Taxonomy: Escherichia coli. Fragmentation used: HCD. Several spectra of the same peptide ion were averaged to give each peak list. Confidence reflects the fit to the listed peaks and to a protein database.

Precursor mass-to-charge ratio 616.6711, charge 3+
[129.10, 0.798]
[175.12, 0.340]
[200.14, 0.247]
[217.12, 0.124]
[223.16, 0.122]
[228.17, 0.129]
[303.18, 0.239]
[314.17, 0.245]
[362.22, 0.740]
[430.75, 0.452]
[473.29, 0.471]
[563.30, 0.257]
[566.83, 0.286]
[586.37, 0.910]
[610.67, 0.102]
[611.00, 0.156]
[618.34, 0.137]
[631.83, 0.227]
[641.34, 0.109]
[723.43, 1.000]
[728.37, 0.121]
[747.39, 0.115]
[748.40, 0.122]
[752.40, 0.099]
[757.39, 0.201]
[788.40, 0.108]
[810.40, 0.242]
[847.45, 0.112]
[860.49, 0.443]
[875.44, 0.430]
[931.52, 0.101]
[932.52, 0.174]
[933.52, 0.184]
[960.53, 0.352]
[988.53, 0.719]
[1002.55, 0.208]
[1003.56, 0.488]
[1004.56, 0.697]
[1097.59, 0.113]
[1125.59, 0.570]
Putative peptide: VRQQESFIHHIQIGR
Posterior probability: 0.99
Modified residues: none | Chemical formula: C81H130N28O22 | Calculated monoisotopic mass: 1846.9914 Da | Share of listed intensity explained: 62% | Cleavages seen: 9 of 14 | Source protein: Uncharacterized metal-dependent hydrolase YcfH (ycfH, P0AFQ7) | Protein positions: 107-121 | Order not fixed by the main ion series: V1-E5, I13-G14
Assigned peaks: y6 (723.43), y5 (586.37), y6++ (362.22), b8 (988.53), b9 (1125.59), y4 (473.29), y7++ (430.75), y7 (860.49), b7 (875.44), a8 (960.53), y1 (175.12), b9++ (563.30), b10++ (631.83), prec-NH3+++ (611.00), b6 (728.37), a9 (1097.59), a7 (847.45), b5 (641.34), y13-NH3++ (788.40), prec-H2O+++ (610.67), b12++ (752.40)